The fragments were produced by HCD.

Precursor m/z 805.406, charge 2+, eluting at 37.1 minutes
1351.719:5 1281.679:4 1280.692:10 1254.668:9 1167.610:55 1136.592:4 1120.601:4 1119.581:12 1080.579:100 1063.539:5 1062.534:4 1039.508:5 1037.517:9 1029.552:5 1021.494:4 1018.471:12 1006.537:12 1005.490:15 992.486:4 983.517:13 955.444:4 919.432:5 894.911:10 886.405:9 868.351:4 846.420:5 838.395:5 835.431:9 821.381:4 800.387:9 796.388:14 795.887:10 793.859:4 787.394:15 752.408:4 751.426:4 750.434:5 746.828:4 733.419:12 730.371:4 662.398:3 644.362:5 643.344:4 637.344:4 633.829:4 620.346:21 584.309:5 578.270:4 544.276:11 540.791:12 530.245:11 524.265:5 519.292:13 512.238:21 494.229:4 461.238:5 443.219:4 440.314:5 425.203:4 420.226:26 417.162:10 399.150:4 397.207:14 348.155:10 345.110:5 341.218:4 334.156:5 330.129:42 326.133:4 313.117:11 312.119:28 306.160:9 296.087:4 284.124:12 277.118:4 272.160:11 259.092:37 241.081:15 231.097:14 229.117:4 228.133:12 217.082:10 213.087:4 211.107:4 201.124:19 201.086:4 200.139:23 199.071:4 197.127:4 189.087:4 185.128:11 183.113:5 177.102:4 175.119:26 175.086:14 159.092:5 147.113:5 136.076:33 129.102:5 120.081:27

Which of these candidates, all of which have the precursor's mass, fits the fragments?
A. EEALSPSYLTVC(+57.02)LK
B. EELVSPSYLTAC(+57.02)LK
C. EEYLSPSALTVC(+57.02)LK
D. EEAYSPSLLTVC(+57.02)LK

Answer: A (EEALSPSYLTVC(+57.02)LK). b and y ions with a match: 16 for A, 4 for B, 7 for C and 9 for D.

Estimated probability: 0.90
Assignments: y9 = 1080.579 | y10 = 1167.610 | b3 = 330.129 | b2 = 259.092 | immonium Y = 136.076 | b3-H2O = 312.119 | y3 = 420.226 | y5 = 620.346 | b5-H2O = 512.238 | internal LS = 201.124 | b2-H2O = 241.081 | a2 = 231.097 | y8 = 983.517 | y4 = 519.292 | y6 = 733.419 | y9 2+ = 540.791 | internal ALS = 272.160 | internal AL = 185.128 | b5 = 530.245 | y11 = 1280.692 | internal PSY = 348.155 | y1 = 147.113 | y1-H2O = 129.102 | y9-NH3 = 1063.539 | y12 = 1351.719 | internal PSYL = 461.238 | internal LS-H2O = 183.113 | y10 2+ = 584.309 | internal EA = 201.086 | b4-H2O = 425.203 | b4 = 443.219